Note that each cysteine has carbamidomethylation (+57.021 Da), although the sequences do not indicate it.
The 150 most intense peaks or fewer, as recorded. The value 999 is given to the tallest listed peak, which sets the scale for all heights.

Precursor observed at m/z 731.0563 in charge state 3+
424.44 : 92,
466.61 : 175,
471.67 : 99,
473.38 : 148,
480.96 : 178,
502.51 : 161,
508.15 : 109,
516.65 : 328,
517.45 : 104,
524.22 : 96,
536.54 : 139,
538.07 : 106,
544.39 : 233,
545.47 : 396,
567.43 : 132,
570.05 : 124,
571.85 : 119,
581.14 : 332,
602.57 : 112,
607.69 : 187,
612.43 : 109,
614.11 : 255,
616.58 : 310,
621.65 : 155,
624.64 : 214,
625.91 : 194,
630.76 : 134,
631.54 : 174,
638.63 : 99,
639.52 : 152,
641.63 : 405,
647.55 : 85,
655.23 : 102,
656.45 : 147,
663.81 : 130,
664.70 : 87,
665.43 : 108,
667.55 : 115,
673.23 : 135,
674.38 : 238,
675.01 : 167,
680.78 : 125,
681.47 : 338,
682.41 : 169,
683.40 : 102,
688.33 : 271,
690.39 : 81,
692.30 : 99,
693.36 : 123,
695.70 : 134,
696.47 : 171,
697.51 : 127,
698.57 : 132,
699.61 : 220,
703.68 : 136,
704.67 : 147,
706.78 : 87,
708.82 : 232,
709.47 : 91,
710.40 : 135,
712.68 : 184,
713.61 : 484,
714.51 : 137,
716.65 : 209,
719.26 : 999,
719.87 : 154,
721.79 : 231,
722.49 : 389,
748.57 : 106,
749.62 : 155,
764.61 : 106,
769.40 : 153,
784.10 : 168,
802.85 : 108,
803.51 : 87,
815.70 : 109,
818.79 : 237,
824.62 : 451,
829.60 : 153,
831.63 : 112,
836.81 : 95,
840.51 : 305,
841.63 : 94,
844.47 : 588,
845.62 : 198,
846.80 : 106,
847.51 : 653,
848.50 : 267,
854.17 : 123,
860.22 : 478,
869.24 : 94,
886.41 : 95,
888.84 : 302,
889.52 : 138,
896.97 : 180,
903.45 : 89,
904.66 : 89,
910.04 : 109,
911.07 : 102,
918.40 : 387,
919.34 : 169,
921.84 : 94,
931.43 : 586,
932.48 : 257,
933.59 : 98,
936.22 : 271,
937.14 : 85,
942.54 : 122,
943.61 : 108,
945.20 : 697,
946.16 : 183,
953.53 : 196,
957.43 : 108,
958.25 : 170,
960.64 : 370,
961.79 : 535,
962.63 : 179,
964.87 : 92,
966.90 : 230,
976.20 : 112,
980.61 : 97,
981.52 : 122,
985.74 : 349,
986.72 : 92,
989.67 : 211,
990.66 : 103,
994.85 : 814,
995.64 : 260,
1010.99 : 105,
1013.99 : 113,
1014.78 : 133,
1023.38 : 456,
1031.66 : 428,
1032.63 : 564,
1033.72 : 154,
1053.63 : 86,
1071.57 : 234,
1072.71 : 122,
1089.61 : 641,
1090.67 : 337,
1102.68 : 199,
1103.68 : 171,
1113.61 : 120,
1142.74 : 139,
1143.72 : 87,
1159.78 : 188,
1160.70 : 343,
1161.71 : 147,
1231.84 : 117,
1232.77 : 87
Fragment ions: b19^2+ (994.85); b18^2+ (945.20); b7 (847.51); y11 (1089.61); y8 (844.47); y9 (931.43); y10 (1032.63); b16^2+ (860.22); b20^2+ (1023.38); b15^2+ (824.62); b9 or y20^2+ (1031.66); y11^2+ (545.47); y15^2+ (722.49); b8 (960.64); y12 (1160.70); y7 (681.47); y11 M+1 (1090.67); y12^2+ (581.14); y10^2+ or b9^2+ (516.65); y13^2+ (616.58); b17^2+ (888.84); b7 M+1 (848.50); y9 M+1 (932.48); b13^2+ (674.38); y6 (544.39); b10 (1102.68); y8 M+1 (845.62); b11 (1159.78); b10 M+1 (1103.68); y7 M+1 (682.41); y10 M+1 (1033.72); y5 (473.38); y12 M+1 (1161.71); b8-18 (942.54)
Call: EADRIYVIAAGTSYHAGLVGK - almost certain, 99%
Modified residues: none | Molecular formula: C98H155N27O30 | Calculated mass: 2190.1433 Da | Error: +1.7 ppm | Explained intensity: 40% | Bonds covered: 15 of 20 | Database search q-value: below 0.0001 | Organism: Staphylococcus aureus | Neutral mass: 2190.147 Da | Order not shown by the fragments: E1-Y6

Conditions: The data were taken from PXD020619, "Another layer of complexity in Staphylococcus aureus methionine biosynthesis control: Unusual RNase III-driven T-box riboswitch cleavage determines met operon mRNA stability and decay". Source organism: Staphylococcus aureus subsp. aureus str. Newman. Experimental condition: strain: Newman; material: cells; medium: chemically defined medium without methionine; treatment: methionine addition after methionine deprivation; dose: 10 mM methionine; time: 60 min after methionine addition; method: Orbitrap Elite, label-free. Enzyme: trypsin. Fragmentation was done with CID. Fragments were measured at unit resolution, so match them within 0.5 m/z.